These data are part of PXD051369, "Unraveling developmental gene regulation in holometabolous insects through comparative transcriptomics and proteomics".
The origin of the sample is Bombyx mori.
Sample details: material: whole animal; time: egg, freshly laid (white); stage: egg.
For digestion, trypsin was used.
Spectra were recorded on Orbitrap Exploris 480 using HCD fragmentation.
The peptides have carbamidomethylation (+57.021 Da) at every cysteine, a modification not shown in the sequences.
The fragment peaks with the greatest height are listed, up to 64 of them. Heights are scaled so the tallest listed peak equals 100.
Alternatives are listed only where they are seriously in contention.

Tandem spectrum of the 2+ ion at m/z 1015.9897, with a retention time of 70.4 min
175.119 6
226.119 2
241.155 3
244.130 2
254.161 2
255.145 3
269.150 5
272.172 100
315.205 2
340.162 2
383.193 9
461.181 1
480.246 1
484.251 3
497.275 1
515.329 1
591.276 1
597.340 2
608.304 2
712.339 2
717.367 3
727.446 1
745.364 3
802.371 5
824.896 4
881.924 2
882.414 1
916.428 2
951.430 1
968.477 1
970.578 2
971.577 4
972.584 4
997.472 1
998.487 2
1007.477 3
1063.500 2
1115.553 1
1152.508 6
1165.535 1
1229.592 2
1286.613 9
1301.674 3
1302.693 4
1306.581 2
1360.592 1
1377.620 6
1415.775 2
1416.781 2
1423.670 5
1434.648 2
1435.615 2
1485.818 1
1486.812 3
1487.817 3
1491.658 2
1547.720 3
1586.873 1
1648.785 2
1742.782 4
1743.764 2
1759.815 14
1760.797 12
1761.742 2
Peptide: (+26.02)-LENPQHGNFNEQLPDPR
Reliability: highly likely
Also possible: none in contention
PTMs: an acetaldehyde adduct on the N-terminus | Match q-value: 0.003 | Neutral mass: 2029.965 Da | Order not fixed by the main ion series: L1-E2, N10-E11, P14-D15
Fragment ions:
175.119  y1
226.119  internal PQ
241.155  a2
254.161  y2-18
255.145  y2-17
269.150  b2
272.172  y2
340.162  internal NPQ
383.193  b3
480.246  b4
484.251  y4
591.276  b5-17
597.340  y5
608.304  b5
712.339  y12^2+
717.367  a6
745.364  b6
824.896  y14^2+
881.924  y15^2+
916.428  b8
968.477  y8
1007.477  prec-17^2+
1063.500  b9
1115.553  y9
1229.592  y10
1286.613  y11
1306.581  b11
1423.670  y12
1434.648  b12
1547.720  b13
1648.785  y14
1742.782  b15-17
1759.815  b15